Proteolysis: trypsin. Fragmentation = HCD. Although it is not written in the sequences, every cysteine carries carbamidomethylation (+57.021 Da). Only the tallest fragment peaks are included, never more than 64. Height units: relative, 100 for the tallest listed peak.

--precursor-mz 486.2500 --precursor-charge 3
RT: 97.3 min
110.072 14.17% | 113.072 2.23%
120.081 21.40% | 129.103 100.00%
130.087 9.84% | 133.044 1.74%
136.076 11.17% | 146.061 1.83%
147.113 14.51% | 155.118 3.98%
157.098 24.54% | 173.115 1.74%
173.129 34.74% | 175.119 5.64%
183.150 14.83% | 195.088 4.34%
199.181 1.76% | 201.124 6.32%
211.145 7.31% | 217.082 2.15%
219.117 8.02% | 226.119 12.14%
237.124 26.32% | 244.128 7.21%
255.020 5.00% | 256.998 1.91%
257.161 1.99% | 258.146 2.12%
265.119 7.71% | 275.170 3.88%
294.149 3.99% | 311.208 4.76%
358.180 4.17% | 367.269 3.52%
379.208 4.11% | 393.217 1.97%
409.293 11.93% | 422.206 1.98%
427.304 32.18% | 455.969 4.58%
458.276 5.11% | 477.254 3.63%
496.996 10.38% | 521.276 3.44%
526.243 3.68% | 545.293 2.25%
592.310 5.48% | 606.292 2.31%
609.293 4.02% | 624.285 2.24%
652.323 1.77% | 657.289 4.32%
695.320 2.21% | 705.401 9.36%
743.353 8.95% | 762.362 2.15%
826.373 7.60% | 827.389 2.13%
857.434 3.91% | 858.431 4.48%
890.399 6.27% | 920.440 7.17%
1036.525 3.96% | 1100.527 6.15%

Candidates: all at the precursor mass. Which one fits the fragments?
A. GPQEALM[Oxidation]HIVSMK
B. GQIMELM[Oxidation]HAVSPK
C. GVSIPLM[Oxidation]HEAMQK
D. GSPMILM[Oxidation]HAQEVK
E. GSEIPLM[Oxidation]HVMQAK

GVSIPLM[Oxidation]HEAMQK, listed as C.

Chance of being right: 99%
Assignments:
m/z 147.113: y(1) +K
m/z 275.170: y(2) +Q
m/z 477.254: y(4) +AM
m/z 606.292: y(5) +E
m/z 743.353: y(6) +H
m/z 890.399: y(7) +M[Oxidation]
m/z 1100.527: y(9) +PL
m/z 157.098: b(2) +GV
m/z 244.128: b(3) +S
m/z 130.087: y(1)-NH3
m/z 257.161: y(2)-H2O
m/z 258.146: y(2)-NH3
m/z 1036.525: y(9)-CH4SO
m/z 226.119: b(3)-H2O
m/z 129.103: a(2)
m/z 358.180: internal PLM[Oxidation]
m/z 624.285: internal PLM[Oxidation]HE
m/z 695.320: internal PLM[Oxidation]HEA
m/z 110.072: imm H